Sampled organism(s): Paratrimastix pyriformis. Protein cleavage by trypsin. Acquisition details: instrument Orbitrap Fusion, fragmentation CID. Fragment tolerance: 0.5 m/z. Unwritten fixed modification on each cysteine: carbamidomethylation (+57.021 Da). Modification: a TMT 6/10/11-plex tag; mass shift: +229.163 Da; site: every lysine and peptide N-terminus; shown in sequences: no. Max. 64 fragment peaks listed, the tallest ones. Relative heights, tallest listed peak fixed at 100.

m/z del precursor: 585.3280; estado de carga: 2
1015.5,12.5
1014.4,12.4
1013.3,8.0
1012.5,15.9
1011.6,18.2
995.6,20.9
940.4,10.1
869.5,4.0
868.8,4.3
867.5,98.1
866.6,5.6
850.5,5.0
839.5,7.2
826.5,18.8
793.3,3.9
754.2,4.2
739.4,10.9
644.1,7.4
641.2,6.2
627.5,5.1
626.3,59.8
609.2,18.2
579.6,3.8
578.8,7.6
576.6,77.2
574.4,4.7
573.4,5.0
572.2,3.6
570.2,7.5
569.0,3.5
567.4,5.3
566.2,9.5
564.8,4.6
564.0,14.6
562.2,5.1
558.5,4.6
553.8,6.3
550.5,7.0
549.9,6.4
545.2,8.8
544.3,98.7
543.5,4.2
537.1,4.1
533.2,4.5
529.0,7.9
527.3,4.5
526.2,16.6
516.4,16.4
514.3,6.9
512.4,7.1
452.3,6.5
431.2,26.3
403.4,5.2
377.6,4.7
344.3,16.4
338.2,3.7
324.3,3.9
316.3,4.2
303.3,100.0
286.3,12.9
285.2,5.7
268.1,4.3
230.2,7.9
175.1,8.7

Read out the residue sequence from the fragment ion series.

The precursor m/z of 585.3280 at charge 2+ translates to a neutral mass of 1168.641 Da.

y series, C-terminal residue first, counted from water plus a proton (19.018):
y1 175.1: +156.1 = R
y2 303.3: +128.2 = Q
y(n) 626.3: +323.0 = maybe C(+57.02) + Y, or H + W; order not shown
y(n) 739.4: +113.1 = L/I
y(n) 826.5: +87.1 = S
MH+ minus the last y ion: 343.1 = N with the terminal +229.16

b ions read from the N-terminal end; the starting point is a proton (1.007):
b1 344.3: +343.3 = N with the terminal +229.16
b2 431.2: +86.9 = S
b3 544.3: +113.1 = L/I
b4 641.2: +96.9 = P
b6 867.5: +226.3 = maybe E + P, or L/I + L/I; order not shown
b7 995.6: +128.1 = Q
Interval from the last b ion to the full peptide (MH+ less H2O): 156.0 = R

Partial sequence: NSLP[gap 226.3]QR. Any L could be I.

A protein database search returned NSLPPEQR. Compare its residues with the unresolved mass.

226.3 = PE (calculated 226.095)
Calculated mass 1168.640 Da; observed 1168.641 Da.

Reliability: 0.99
Labelled peaks: 175.1: y1; 285.2: y2-18; 303.3: y2; 316.3: a1; 344.3: b1; 403.4: a2; 431.2: b2; 516.4: a3; 526.2: b3-18; 544.3: b3; 545.2: b3 13C; 576.6: parent-18(2+); 609.2: y5-17; 626.3: y5; 641.2: b4; 739.4: y6; 826.5: y7; 839.5: a6; 850.5: b6-17; 867.5: b6; 995.6: b7